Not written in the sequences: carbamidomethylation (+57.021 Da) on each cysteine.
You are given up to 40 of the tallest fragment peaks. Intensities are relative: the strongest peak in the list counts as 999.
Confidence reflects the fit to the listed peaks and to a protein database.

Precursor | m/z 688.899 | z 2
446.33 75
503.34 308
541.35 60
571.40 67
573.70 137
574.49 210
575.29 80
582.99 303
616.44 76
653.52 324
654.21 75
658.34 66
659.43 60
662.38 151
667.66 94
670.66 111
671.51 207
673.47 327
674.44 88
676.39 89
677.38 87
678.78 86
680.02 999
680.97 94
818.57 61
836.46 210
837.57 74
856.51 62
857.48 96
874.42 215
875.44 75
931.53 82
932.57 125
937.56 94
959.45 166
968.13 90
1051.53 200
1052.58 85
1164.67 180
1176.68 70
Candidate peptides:
1. VIINTYGIGTGLR | 99%
Modified residues: none
Theoretical neutral mass: 1375.7823 Da
Explained intensity: 62%
Bond coverage: 8 of 12
Observed mass: 1375.783 Da
Fragment matches:
* 446.33 = y4
* 503.34 = y5
* 616.44 = y6
* 673.47 = y7
* 836.46 = y8
* 937.56 = y9
* 1051.53 = y10
* 1164.67 = y11
* 582.99 = y11^2
* 541.35 = b5
* 874.42 = b8
* 931.53 = b9
* 818.57 = y8-H2O
* 856.51 = b8-H2O
* 857.48 = b8-NH3
* 676.39 = a6
* 680.02 = p-H2O^2
* 674.44 = y7+i
* 837.57 = y8+i
* 875.44 = b8+i
* 1052.58 = y10+i

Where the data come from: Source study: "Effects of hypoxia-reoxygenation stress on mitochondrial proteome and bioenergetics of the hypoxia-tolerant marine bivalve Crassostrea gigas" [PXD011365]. Sample origin: Magallana gigas. Sample details: material: gill mitochondria; extract: phosphoprotein-enriched mitochondrial proteins. The proteins were cleaved with trypsin. The peptide ions were fragmented by CID. Fragment tolerance: 0.5 m/z.